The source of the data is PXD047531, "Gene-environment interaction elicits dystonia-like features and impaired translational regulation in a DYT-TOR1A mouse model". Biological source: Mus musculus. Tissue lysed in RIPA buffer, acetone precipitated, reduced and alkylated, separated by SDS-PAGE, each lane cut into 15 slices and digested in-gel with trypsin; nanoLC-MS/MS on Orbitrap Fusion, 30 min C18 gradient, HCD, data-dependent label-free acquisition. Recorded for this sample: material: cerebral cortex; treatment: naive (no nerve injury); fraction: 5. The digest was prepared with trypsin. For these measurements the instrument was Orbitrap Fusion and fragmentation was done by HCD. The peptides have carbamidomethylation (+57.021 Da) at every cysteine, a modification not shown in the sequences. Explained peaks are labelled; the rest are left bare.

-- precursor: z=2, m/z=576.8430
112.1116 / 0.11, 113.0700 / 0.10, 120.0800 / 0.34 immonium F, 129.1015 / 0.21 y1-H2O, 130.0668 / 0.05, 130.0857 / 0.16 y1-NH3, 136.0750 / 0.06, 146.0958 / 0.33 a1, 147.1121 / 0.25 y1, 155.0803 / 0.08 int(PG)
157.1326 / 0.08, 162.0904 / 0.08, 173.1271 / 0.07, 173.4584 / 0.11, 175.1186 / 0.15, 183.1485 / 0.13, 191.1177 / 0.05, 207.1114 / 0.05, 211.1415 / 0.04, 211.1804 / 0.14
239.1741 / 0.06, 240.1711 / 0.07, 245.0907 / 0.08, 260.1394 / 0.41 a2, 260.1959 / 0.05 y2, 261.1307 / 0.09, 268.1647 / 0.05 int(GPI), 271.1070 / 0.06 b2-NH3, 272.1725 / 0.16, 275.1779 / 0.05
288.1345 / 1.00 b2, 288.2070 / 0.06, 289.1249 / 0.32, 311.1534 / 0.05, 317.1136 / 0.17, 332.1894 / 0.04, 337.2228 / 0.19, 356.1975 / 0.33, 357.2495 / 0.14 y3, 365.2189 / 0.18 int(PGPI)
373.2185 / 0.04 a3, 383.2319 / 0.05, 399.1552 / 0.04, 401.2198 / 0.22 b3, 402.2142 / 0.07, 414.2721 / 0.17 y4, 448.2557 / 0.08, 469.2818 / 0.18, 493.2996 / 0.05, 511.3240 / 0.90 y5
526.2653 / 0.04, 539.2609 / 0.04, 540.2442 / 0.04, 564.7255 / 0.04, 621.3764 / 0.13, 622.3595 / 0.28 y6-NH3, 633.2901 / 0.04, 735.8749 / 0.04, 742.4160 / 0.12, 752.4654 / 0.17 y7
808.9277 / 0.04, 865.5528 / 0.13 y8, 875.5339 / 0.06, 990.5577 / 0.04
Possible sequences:
- [Delta:H(2)C(2)]-FNIIQPGPIK: 85%
Calculated mass: 1151.6703 Da
Cleavages seen: 7 of 9
Protein's organism: Mus musculus
Order not fixed by the main ion series: F1-N2, I4-Q5